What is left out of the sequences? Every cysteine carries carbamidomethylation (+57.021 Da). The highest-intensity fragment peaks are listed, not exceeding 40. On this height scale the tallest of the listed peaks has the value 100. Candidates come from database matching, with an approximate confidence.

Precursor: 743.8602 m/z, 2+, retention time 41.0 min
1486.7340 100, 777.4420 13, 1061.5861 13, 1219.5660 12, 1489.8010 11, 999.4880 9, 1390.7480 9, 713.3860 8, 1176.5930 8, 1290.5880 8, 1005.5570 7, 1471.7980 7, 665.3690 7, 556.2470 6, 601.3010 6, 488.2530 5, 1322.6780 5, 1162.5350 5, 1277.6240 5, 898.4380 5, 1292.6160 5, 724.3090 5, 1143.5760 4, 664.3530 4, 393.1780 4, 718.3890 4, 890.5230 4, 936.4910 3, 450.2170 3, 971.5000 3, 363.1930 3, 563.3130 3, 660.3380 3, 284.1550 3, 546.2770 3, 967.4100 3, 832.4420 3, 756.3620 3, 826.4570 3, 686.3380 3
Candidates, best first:
  PVAGYTAATVYMDK (prob. 0.99)
PTMs: none | Molecular formula: C67H103N15O21S | Calculated monoisotopic mass: 1485.7174 Da | Share of listed intensity explained: 51% | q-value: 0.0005 | From protein: TonB-dependent Receptor Plug Domain (SAMN05444388_10978, A0A1M5S0F2) | Species: Flavobacterium johnsoniae | Order not shown by the fragments: P1-V2, T9-V10, M12-K14
Marked peaks: y3 at 393.1780, b5 at 488.2530, y4 at 556.2470, b7 at 660.3380, y13-H2O 2+ at 686.3380, y6 at 756.3620, y8 at 898.4380, y9 at 999.4880, y10 at 1162.5350, y11 at 1219.5660, y12 at 1290.5880, p at 1486.7340

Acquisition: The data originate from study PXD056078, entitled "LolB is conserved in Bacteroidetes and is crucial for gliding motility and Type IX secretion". Derived from Flavobacterium johnsoniae. The proteins were cleaved with trypsin. These spectra were measured on timsTOF Pro.